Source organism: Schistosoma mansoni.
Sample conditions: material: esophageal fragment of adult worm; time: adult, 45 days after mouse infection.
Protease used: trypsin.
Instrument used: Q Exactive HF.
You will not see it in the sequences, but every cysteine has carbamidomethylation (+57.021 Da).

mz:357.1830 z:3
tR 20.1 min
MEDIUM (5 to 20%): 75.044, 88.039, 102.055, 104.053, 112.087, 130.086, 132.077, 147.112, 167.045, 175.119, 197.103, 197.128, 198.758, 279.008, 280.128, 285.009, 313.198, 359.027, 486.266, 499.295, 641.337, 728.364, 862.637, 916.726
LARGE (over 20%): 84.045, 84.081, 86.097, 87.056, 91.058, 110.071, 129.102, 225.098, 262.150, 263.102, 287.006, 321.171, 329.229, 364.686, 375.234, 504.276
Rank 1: NQVSHELSR - almost certain
Precursor mass error: -3.8 ppm
Intensity explained: 54%
Protein match: peptidylprolyl isomerase (A0A3Q0KHB7)
Protein positions: 656-664
Protein's organism: Schistosoma mansoni
Neutral mass: 1068.527 Da
Peak identities:
504.28 y4
110.07 imm(H)
375.23 y3
86.10 imm(L/I)
225.10 b2-H2O
87.06 a1
364.69 y6^2
84.05 imm(E-H2O)
262.15 y2
321.17 y5^2
728.36 y6
175.12 y1
102.06 imm(E)
486.27 y4-H2O
641.34 y5
112.09 imm(R-NH3)